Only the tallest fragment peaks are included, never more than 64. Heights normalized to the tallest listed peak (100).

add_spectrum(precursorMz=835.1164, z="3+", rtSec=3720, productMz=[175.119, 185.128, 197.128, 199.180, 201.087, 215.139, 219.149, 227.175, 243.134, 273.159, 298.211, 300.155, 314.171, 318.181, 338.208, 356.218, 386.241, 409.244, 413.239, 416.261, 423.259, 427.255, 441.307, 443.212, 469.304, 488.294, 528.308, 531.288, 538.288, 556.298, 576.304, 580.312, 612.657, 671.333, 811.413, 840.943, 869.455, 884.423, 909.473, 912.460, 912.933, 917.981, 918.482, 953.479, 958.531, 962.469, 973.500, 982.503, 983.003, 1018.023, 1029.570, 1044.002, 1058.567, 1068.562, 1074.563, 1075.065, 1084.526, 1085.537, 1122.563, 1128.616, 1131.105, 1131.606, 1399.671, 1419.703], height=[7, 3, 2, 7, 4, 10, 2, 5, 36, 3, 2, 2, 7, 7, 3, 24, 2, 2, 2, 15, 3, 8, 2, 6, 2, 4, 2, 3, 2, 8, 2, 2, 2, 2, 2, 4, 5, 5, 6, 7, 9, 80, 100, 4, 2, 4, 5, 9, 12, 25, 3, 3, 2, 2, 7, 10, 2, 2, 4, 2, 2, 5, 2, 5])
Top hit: IELIAEPGPTVQWVPRGEDLQR (90%)
PTMs: none; Error: +1.7 ppm; Order not fixed by the main ion series: I1-E2, P9-E18, L20-Q21
Assigned peaks:
y1: 175.12
y3: 416.26
y4: 531.29
y14++: 840.94
y15++: 869.46
y16++: 917.98
y17++: 982.50
y18++: 1018.02
y19++: 1074.56
y20++: 1131.11
b2: 243.13
b3: 356.22
b4: 469.30
y8-NH3: 953.48
y16-NH3++: 909.47
y17-H2O++: 973.50
b3-H2O: 338.21
a2: 215.14
a4: 441.31
int. IA: 185.13
int. VP: 197.13
int. LI-CO: 199.18
int. AE: 201.09
int. LI: 227.18
int. LIA: 298.21
int. IAE: 314.17
int. ELIA: 427.26
int. PGPTVQ: 580.31
y16++ iso1: 918.48
y17++ iso1: 983.00
y19++ iso1: 1075.07
y20++ iso1: 1131.61

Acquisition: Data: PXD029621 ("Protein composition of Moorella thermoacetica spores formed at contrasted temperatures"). The sample analysed here came from Moorella thermoacetica ATCC 39073. The study asks how sporulation temperature affects the structure and protein composition of Moorella thermoacetica spores. Spores were produced at the optimal (55 °C) or low-limit (45 °C) temperature, and total spore protein extracts were compared by label-free shotgun proteomics on three biological replicates per temperature. Spores lysed by bead beating, proteins given a short SDS-PAGE migration and in-gel trypsin digestion; nanoLC C18 75-min gradient on a Q Exactive Plus, data-dependent HCD, label-free spectral counting. Conditions of this sample: strain: ATCC 39073; material: spores; treatment: sporulation at 55 °C; medium: meat liver agar; extract: total spore protein extract. Peptides were generated by digestion with trypsin. Spectra were recorded on Exactive Plus using HCD fragmentation.